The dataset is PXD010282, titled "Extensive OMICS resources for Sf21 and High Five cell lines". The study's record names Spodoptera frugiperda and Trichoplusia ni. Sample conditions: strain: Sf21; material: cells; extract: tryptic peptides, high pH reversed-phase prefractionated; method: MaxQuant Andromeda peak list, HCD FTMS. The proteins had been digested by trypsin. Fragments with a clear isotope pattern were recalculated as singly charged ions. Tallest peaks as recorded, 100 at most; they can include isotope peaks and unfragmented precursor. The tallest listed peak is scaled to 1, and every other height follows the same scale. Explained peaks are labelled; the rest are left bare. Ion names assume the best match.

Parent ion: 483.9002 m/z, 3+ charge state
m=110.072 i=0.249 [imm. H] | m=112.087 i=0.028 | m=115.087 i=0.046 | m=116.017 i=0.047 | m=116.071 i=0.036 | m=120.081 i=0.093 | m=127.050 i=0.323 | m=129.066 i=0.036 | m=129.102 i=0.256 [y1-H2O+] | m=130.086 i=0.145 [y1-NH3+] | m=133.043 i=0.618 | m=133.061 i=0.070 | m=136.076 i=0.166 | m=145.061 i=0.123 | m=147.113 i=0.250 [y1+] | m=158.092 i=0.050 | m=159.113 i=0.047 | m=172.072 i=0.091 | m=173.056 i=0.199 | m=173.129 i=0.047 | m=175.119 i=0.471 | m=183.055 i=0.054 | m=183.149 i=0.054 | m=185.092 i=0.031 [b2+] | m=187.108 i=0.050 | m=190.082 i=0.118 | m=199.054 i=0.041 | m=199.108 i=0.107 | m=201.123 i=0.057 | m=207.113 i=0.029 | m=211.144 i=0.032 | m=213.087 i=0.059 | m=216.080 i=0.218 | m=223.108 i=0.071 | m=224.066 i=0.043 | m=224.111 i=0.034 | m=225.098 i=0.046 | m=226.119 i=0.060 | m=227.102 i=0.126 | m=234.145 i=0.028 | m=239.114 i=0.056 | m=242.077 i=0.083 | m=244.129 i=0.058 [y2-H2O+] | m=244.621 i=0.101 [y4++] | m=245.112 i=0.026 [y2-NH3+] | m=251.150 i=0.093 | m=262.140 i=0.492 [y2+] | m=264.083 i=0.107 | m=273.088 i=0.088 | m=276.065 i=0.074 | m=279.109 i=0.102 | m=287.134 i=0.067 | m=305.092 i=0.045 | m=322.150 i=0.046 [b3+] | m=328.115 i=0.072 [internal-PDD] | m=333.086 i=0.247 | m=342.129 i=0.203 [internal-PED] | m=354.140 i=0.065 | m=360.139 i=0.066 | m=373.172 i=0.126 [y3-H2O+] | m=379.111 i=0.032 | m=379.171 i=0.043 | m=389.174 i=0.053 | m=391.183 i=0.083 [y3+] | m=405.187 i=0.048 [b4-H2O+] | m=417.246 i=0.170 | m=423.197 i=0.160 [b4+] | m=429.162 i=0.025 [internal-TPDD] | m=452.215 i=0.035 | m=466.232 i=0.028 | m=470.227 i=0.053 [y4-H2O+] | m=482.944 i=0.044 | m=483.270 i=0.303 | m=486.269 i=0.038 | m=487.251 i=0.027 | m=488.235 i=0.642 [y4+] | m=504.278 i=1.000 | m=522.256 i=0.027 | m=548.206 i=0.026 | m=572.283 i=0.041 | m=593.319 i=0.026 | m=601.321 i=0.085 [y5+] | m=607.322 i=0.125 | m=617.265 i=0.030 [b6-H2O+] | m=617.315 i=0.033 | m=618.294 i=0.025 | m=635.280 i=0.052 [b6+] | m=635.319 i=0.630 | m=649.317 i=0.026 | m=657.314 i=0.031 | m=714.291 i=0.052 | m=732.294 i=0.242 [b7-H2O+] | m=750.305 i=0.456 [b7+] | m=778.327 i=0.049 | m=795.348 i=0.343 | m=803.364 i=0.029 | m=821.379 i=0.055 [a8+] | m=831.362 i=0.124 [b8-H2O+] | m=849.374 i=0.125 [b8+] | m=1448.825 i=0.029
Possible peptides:
  PSHTPDDVIPEDK | 0.99
Elemental formula: C62H96N16O24
Theoretical neutral mass: 1448.6783 Da
Precursor mass error: +0.3 ppm
Explained intensity: 34%
Cleavages seen: 10 of 12
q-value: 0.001
Measured neutral mass: 1448.679 Da
Residues the ladder does not order: P1-S2, P5-D6